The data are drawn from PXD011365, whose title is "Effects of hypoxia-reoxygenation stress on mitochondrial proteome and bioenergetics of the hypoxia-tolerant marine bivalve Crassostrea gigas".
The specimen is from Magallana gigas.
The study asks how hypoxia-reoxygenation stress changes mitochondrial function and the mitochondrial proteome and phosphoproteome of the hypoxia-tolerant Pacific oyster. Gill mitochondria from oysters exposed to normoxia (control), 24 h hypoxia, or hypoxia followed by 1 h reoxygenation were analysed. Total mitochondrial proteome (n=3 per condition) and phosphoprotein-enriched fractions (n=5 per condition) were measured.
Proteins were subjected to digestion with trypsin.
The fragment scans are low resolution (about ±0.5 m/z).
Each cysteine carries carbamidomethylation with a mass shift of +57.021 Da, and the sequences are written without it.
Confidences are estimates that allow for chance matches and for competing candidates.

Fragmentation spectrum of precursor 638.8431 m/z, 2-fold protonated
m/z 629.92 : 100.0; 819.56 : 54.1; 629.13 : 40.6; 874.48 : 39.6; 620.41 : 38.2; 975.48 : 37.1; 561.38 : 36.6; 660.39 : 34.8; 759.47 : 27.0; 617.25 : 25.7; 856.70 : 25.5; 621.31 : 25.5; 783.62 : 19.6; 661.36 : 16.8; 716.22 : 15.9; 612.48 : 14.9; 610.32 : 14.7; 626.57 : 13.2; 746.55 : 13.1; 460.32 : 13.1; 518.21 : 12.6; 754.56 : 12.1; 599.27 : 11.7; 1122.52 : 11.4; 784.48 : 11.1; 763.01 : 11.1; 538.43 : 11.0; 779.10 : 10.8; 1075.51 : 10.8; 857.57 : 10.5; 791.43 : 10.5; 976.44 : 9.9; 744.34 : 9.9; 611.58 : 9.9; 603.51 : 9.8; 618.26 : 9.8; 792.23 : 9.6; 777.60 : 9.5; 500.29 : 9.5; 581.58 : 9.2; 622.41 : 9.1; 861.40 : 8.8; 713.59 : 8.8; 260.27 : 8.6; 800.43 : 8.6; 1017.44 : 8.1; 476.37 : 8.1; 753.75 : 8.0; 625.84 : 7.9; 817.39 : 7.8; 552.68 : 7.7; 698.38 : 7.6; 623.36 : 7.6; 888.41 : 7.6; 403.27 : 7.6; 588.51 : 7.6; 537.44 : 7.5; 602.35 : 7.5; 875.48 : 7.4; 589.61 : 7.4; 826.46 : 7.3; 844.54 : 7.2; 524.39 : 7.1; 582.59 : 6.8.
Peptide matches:
  GPFTDVVTAELK 99%
Chemical formula: C58H93N13O19
Monoisotopic mass: 1275.6711 Da
Explained intensity: 48%
Cleavages seen: 10 of 11
Measured neutral mass: 1275.672 Da
Order taken from the database: L11-K12
Fragment assignments:
m/z 260.27: y2
m/z 403.27: b4
m/z 460.32: y4
m/z 500.29: b5-H2O
m/z 518.21: b5
m/z 561.38: y5
m/z 599.27: b6-H2O
m/z 610.32: y11^2
m/z 617.25: b6
m/z 618.26: b6 M+1
m/z 629.92: p-H2O^2
m/z 660.39: y6
m/z 661.36: y6 M+1
m/z 698.38: b7-H2O
m/z 716.22: b7
m/z 759.47: y7
m/z 817.39: b8
m/z 874.48: y8
m/z 875.48: y8 M+1
m/z 888.41: b9
m/z 975.48: y9
m/z 976.44: y9 M+1
m/z 1017.44: b10
m/z 1122.52: y10